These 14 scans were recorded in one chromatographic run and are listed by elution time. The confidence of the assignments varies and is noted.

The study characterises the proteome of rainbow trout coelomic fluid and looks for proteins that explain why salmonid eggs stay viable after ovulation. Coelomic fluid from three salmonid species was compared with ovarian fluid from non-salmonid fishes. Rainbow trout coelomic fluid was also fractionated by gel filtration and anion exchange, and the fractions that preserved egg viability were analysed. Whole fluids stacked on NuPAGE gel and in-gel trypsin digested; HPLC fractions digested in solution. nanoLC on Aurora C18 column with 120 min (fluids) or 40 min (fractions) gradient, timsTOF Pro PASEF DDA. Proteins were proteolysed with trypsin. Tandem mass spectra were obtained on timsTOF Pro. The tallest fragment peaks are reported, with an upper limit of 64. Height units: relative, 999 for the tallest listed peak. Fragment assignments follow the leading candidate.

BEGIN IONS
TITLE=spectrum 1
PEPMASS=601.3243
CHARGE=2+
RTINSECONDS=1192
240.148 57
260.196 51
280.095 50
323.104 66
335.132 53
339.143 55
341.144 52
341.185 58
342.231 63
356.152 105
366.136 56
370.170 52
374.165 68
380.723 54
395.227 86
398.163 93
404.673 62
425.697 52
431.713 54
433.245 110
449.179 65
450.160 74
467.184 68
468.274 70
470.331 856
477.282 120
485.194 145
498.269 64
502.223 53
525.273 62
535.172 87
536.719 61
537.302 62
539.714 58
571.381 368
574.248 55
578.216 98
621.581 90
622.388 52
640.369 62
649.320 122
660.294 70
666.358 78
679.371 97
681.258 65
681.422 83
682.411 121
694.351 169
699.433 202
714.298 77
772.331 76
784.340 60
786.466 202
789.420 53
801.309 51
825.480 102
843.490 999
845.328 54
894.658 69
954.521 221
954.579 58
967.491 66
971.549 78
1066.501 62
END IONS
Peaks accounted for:
ion	m/z
y2 +LK	260.196
y4 +PI	470.331
y5 +T	571.381
y6 +Q	699.433
y7 +S	786.466
y8 +G	843.490
y9 +Q	971.549
y6-H2O	681.422
y6-NH3	682.411
y8-H2O	825.480
y9-NH3	954.521
b3-H2O	341.144
b4-H2O	398.163
b5-H2O	485.194
b7-H2O	714.298
internal TQGS	374.165
What it could be:
1. ETQGSQTPILK (confidence 99%)
PTMs: none
Precursor error: -0.8 ppm
Observed mass: 1200.634 Da

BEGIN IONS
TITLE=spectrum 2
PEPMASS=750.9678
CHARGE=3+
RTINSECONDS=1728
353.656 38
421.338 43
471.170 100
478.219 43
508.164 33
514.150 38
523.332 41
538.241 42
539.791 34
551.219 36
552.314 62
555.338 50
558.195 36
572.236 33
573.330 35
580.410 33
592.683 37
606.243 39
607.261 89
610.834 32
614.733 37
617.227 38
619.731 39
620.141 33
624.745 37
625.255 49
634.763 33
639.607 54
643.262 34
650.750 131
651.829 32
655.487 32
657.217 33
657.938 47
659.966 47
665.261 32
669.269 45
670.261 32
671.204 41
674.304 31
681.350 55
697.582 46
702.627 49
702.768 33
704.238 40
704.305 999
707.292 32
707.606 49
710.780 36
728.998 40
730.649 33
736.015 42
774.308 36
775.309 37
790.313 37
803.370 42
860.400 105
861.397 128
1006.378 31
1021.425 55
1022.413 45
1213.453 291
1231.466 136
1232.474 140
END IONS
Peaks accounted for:
ion	m/z
y4	478.219
y5 +E	607.261
y6 +P	704.305
y7 +V	803.370
y8 +G	860.400
b5	552.314
b6 +E	681.350
b10	1231.466
b13^2 +C[+57.0215]GV	774.308
b10-H2O	1213.453
internal PEED	471.170
b10 isotope	1232.474
What it could be:
1. ITVHTEC[+57.0215]DC[+57.0215]DC[+57.0215]GVPEEDSK (confidence 90%)
PTMs: carbamidomethylation on C7, carbamidomethylation on C9 and carbamidomethylation on C11
Precursor error: -2.6 ppm
Observed mass: 2249.882 Da

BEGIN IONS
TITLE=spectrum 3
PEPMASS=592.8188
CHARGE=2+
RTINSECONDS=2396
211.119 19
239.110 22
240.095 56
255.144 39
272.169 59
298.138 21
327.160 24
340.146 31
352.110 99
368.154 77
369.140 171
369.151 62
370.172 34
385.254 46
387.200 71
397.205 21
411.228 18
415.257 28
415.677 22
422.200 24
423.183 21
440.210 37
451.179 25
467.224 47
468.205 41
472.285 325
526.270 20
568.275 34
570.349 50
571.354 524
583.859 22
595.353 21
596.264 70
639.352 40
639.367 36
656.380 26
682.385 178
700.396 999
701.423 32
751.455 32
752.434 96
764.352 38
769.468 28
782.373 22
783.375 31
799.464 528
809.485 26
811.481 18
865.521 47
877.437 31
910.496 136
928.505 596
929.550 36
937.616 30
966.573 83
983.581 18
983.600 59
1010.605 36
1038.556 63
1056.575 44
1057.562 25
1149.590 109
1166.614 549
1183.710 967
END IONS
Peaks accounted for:
ion	m/z
y2 +PR	272.169
y3 +L	385.254
y4 +S	472.285
y5 +V	571.354
y6 +E	700.396
y7 +V	799.464
y8 +E	928.505
y2-NH3	255.144
y6-H2O	682.385
y8-H2O	910.496
y9-H2O	1038.556
b2-H2O	239.110
b2-NH3	240.095
b3-H2O	368.154
b3-NH3	369.140
b4-H2O	467.224
b4-NH3	468.205
b5-H2O	596.264
What it could be:
1. QQEVEVSLPR (confidence 99%)
PTMs: none
Precursor error: +2.8 ppm
Observed mass: 1183.623 Da
Probable second peptide in the scan: TVTLLIRPDR (2+, m/z 592.36): y3 387.200, y5 656.380, y6 769.468, y8 983.600

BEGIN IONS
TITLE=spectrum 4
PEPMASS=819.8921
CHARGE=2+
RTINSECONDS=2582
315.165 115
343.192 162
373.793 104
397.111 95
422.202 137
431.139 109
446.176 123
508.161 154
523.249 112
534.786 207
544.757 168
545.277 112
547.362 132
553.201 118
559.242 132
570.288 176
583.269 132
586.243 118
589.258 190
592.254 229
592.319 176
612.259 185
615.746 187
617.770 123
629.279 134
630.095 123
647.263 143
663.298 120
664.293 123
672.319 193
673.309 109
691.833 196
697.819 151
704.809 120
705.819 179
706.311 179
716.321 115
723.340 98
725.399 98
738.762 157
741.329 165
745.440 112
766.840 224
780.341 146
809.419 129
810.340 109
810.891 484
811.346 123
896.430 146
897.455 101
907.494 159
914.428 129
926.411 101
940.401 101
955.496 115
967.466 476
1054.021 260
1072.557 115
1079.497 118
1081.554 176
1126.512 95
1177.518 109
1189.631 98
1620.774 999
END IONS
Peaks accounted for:
ion	m/z
y7	809.419
y8 +S	896.430
y9 +A	967.466
b3 +AKD	315.165
b5 +ED	559.242
b6 +L	672.319
y3-H2O	343.192
parent-H2O^2	810.891
What it could be:
1. AKDEDLASFTEADVK (confidence 90%)
PTMs: none
Precursor error: -5.4 ppm
Observed mass: 1637.770 Da

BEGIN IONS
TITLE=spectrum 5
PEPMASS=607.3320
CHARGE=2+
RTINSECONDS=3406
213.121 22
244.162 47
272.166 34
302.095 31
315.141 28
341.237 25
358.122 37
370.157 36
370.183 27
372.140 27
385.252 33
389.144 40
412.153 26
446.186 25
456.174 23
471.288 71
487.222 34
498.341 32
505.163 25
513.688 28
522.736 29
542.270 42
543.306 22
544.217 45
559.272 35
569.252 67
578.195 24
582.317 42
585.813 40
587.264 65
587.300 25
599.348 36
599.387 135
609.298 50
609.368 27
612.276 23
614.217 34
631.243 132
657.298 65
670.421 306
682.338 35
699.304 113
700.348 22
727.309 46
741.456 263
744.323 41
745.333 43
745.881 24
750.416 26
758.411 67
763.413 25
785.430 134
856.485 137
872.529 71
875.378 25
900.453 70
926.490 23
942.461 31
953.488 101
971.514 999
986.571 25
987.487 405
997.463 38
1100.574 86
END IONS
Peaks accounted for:
ion	m/z
y2 +PK	244.162
y4 +NL	471.288
y5 +Q	599.348
y6 +W	785.430
y7 +D	900.453
y8 +S	987.487
y9 +L	1100.574
y5-NH3	582.317
y9-NH3^2	542.270
b8-NH3	953.488
internal SDW	389.144
What it could be:
1. ILSDWQNLPK (confidence 99%)
PTMs: none
Precursor error: -0.7 ppm
Observed mass: 1212.649 Da

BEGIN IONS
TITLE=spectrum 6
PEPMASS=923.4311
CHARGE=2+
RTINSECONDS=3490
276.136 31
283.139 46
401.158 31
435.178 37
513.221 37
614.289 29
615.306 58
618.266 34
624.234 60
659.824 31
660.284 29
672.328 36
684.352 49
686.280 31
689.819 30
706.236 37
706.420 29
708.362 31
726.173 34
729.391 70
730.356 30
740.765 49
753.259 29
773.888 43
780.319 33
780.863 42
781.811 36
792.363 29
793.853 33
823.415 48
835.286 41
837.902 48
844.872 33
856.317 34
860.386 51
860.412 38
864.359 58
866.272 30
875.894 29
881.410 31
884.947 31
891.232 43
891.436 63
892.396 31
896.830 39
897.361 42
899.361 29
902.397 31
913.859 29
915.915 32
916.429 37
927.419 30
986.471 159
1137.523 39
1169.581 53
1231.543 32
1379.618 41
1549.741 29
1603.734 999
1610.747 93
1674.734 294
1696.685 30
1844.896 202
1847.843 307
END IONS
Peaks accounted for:
ion	m/z
y6	729.391
y8 +PC[+57.0215]	986.471
y11 +GGM	1231.543
y12^2 +F	689.819
y14 +PQ	1603.734
b5	615.306
b6 +G	672.328
b8 +GM	860.386
y14-NH3^2	793.853
internal PQFGGM	618.266
What it could be:
1. LEPQFGGMPC[+57.0215]PETVQR (confidence 90%)
PTMs: carbamidomethylation on C10
Precursor error: -3.9 ppm
Observed mass: 1844.848 Da

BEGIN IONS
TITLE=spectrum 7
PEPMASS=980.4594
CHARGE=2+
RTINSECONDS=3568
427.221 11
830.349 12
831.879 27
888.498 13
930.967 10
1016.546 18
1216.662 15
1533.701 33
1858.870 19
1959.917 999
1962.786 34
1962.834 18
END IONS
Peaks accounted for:
ion	m/z
y13	1533.701
y14^2 +E	831.879
y16 +PV	1858.870
b4	427.221
parent	1959.917
What it could be:
1. TPVEPSLC[+57.0215]SDELEQVEK (confidence 60%)
Observed mass: 1958.904 Da

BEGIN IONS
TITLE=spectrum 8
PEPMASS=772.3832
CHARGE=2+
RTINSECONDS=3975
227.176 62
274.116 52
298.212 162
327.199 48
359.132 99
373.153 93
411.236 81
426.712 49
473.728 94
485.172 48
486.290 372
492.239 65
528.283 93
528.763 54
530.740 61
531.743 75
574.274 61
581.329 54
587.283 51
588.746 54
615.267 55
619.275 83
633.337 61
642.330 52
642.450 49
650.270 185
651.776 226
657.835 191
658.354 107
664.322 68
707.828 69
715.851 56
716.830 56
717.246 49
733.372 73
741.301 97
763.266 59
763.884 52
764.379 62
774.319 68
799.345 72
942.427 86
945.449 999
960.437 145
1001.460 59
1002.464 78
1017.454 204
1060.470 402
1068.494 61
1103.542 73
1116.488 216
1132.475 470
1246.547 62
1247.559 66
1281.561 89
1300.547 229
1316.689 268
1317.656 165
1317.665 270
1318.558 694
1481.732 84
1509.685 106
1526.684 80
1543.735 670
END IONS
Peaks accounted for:
ion	m/z
y4	492.239
y6 +QL	733.372
y8 +PD	945.449
y9 +D	1060.470
y9^2	530.740
y10 +W	1246.547
y12^2 +IA	715.851
b2 +LI	227.176
b3 +A	298.212
y10-NH3^2	615.267
y11-NH3	1300.547
parent-NH3^2	763.884
internal AWD	373.153
parent-NH3^2 isotope	764.379
y10 isotope	1247.559
What it could be:
1. LIAWDPDQLSEEK (confidence 99%)
PTMs: none
Precursor error: -3.1 ppm
Observed mass: 1542.752 Da
Probable second peptide in the scan: ILWDGPDDM[+15.9949]PLEK (2+, m/z 772.87): y4 486.290, b4 528.283, y8 960.437, y9 1017.454, y10 1132.475, y11 1318.558

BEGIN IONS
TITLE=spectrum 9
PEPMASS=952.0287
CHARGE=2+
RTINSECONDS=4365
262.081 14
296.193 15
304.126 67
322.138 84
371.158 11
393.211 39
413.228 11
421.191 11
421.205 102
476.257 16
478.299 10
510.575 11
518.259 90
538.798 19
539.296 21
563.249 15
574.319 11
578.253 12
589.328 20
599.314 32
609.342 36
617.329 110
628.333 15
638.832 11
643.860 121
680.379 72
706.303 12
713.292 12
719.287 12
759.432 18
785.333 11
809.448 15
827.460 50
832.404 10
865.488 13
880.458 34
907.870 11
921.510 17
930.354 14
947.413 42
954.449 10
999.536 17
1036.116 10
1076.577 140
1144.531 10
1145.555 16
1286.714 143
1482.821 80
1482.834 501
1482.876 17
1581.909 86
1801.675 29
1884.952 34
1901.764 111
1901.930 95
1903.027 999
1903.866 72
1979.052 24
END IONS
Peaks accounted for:
ion	m/z
y5	609.342
y6 +A	680.379
y8 +AE	880.458
y10 +PV	1076.577
y10^2	538.798
y12 +PL	1286.714
y12^2	643.860
y14 +PV	1482.834
y15 +V	1581.909
b3 +SSF	322.138
b4 +V	421.205
b5 +P	518.259
b6 +V	617.329
b8 +PL	827.460
b3-H2O	304.126
b6-H2O	599.314
b8-H2O	809.448
a4	393.211
a6	589.328
parent	1903.027
internal VPV	296.193
internal PLPVA	478.299
y10^2 isotope	539.296
What it could be:
1. SSFVPVPLPVAEAPTVHR (confidence 90%)
PTMs: none
Precursor error: +3.4 ppm
Observed mass: 1902.043 Da

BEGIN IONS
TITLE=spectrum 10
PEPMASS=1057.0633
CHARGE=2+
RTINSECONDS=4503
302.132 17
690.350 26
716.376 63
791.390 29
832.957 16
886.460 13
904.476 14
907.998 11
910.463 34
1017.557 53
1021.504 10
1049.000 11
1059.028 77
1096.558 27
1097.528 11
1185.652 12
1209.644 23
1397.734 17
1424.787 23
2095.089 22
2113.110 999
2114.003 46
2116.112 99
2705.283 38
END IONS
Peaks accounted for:
ion	m/z
y6	716.376
y8 +GH	910.463
y10 +SV	1096.558
y11 +I	1209.644
y15^2	832.957
b3 +TAE	302.132
b6 +FQL	690.350
b7 +T	791.390
b8 +L	904.476
b9 +I	1017.557
b13	1397.734
b8-H2O	886.460
b11-H2O	1185.652
parent	2113.110
What it could be:
1. TAEFQLTLISVGHPETELK (confidence 90%)
PTMs: none
Precursor error: +0.8 ppm
Observed mass: 2112.112 Da

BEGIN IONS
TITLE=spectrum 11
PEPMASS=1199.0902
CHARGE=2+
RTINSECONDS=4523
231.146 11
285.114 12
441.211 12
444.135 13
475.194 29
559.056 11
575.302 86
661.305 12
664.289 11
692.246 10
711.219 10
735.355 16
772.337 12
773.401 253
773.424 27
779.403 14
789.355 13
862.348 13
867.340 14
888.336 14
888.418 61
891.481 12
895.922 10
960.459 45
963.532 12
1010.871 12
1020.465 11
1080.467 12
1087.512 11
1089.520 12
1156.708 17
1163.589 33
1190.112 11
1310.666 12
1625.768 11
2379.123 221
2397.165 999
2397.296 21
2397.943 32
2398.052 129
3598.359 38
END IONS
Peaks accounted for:
ion	m/z
y5	575.302
y7 +PT	773.401
y10 +YNI	1163.589
y11 +F	1310.666
b5	475.194
b7 +SV	661.305
b8 +Q	789.355
b9 +V	888.418
b11 +AQ	1087.512
b8-NH3	772.337
parent	2397.165
What it could be:
1. GSAC[+57.0215]VSVQVAQFYNIPTPTETK (confidence 90%)
PTMs: carbamidomethylation on C4
Precursor error: -1.0 ppm
Observed mass: 2396.166 Da

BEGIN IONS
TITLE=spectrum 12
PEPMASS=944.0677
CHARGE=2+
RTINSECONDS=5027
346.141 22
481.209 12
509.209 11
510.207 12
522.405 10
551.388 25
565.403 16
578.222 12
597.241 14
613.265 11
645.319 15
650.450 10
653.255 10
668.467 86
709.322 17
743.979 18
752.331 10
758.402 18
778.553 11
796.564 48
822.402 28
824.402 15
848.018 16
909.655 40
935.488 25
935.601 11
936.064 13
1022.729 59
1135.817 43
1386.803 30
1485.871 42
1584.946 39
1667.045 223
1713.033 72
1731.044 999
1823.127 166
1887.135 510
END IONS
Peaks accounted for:
ion	m/z
y6	668.467
y7 +K	796.564
y8 +L	909.655
y9 +L	1022.729
y10 +L	1135.817
y13^2 +TYS	743.979
y15 +PM[+15.9949]	1731.044
b7	752.331
y15-CH4SO	1667.045
y15-H2O	1713.033
parent	1887.135
internal PM[+15.9949]T	346.141
internal PM[+15.9949]TY	509.209
internal PM[+15.9949]TYSL	709.322
What it could be:
1. GVPM[+15.9949]TYSLLLKPILVVK (confidence 90%)
PTMs: oxidation on M4
Precursor error: -5.6 ppm
Observed mass: 1886.121 Da

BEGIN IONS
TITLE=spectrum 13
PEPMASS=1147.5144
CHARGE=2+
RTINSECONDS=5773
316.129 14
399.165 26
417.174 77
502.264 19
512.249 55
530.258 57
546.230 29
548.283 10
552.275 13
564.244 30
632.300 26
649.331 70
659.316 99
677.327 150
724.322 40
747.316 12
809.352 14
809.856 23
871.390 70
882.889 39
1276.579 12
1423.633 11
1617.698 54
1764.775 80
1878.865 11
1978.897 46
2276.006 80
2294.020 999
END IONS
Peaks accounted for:
ion	m/z
y4	552.275
y6 +GD	724.322
y7 +F	871.390
y10 +EYI	1276.579
y13 +PDE	1617.698
y13^2	809.352
y14 +F	1764.775
y14^2	882.889
y16 +TI	1978.897
b2 +WE	316.129
b3 +T	417.174
b4 +I	530.258
b5 +F	677.327
b11	1423.633
b3-H2O	399.165
b4-H2O	512.249
b5-H2O	659.316
a4	502.264
a5	649.331
parent	2294.020
internal PDEEYI	747.316
y13^2 isotope	809.856
What it could be:
1. WETIFPDEEYIFGDFTER (confidence 90%)
PTMs: none
Precursor error: -3.2 ppm
Observed mass: 2293.014 Da

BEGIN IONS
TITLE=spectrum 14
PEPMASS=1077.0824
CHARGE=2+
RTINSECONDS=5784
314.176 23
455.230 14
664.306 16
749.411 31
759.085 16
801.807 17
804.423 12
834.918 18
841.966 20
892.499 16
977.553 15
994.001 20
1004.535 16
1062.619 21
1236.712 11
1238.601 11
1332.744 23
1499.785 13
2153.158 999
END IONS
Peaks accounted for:
ion	m/z
y12^2	749.411
b3 +[+42.0106]-SAL	314.176
y11-H2O	1332.744
parent	2153.158
What it could be:
1. [+42.0106]-SALGTLAFDEYGRPFLIIK (confidence 60%)
Observed mass: 2152.150 Da